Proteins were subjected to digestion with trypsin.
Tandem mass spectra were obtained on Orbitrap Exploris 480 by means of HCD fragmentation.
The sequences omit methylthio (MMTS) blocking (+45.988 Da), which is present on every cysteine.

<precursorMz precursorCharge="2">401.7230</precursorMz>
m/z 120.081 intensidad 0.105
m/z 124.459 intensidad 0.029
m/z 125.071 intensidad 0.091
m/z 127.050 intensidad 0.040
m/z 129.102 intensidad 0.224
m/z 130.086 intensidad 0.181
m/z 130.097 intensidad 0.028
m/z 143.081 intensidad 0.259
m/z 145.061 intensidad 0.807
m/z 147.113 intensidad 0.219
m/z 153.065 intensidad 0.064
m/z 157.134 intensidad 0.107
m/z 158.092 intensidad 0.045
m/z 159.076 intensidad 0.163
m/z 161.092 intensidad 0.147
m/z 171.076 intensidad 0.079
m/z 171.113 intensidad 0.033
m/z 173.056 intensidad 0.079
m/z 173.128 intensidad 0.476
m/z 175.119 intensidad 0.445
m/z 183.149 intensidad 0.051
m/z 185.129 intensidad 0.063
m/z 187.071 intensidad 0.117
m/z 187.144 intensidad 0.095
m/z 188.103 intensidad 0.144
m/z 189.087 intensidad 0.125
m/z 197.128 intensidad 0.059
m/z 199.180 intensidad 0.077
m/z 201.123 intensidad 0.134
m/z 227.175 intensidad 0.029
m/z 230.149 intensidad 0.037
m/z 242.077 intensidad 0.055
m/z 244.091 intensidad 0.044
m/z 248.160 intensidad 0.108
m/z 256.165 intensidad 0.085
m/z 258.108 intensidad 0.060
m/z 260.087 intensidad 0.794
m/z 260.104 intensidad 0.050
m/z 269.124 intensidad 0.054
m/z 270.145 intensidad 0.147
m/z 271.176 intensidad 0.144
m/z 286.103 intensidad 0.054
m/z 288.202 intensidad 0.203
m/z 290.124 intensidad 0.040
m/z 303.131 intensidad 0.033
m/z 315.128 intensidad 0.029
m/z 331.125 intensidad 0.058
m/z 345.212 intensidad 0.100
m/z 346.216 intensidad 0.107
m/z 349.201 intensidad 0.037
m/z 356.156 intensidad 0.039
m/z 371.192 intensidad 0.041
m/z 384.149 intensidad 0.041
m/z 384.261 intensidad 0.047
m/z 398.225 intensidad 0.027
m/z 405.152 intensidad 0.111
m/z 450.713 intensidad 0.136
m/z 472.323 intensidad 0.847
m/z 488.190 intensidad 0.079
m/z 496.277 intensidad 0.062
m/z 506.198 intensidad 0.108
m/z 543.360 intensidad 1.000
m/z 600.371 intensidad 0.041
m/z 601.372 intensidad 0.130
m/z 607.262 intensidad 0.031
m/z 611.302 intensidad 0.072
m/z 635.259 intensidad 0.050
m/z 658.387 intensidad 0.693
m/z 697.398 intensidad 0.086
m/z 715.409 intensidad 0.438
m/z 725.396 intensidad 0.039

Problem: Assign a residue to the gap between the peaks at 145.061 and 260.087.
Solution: Taking the difference yields 115.026, in agreement with aspartate (D), residue mass 115.027.

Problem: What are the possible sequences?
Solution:
- SGDAALIR, very high

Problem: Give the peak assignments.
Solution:
ion	m/z
b2-H2O	127.050
internal AA	143.081
b2	145.061
internal AL-CO	157.134
y1-NH3	158.092
internal DA-CO	159.076
internal GD	173.056
y1	175.119
internal AL	185.129
internal DA	187.071
internal LI-CO	199.180
internal LI	227.175
b3-H2O	242.077
internal GDA	244.091
internal AAL	256.165
internal DAA	258.108
b3	260.087
y2-NH3	271.176
y2	288.202
a4	303.131
internal GDAA	315.128
b4	331.125
y7-H2O 2+	349.201
internal DAAL	371.192
b5-H2O	384.149
y3-NH3	384.261
y4	472.323
y5	543.360
y6	658.387
y7-H2O	697.398
y7	715.409